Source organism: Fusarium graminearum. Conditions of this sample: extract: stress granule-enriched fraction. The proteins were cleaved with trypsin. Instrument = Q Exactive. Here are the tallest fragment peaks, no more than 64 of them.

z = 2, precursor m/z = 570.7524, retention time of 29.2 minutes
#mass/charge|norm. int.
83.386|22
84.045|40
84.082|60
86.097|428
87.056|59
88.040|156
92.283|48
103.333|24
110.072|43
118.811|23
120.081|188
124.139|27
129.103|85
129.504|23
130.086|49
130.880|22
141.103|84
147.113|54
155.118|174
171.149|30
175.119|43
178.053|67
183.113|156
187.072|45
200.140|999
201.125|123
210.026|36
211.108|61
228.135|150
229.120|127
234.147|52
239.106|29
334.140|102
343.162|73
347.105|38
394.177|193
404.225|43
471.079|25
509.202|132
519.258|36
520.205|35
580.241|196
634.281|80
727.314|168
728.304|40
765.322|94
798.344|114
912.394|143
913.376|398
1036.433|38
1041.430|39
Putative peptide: NIDAFADC(+57.02)SK (prob. 99%)
Modifications: carbamidomethylation on C8
Chemical formula: C47H73N13O18S
Calculated monoisotopic mass: 1139.4917 Da
Precursor error: -1.3 ppm
Matched intensity: 73%
From protein: Proteasome subunit alpha type (FUG_LOCUS337035, A0A2H3HR05)
Taxon: Gibberella zeae
Interpreted peaks:
m/z 147.113: y1+
m/z 234.147: y2+
m/z 394.177: y3+
m/z 509.202: y4+
m/z 580.241: y5+
m/z 727.314: y6+
m/z 798.344: y7+
m/z 913.376: y8+
m/z 228.135: b2+
m/z 343.162: b3+
m/z 129.103: y1-H2O+
m/z 130.086: y1-NH3+
m/z 211.108: b2-NH3+
m/z 87.056: a1+
m/z 200.140: a2+
m/z 187.072: int. DA
m/z 201.125: int. ID-CO
m/z 229.120: int. ID
m/z 334.140: int. DAF
m/z 347.105: int. ADC(+57.02)
m/z 84.082: imm. K-NH3
m/z 86.097: imm. L/I
m/z 88.040: imm. D
m/z 120.081: imm. F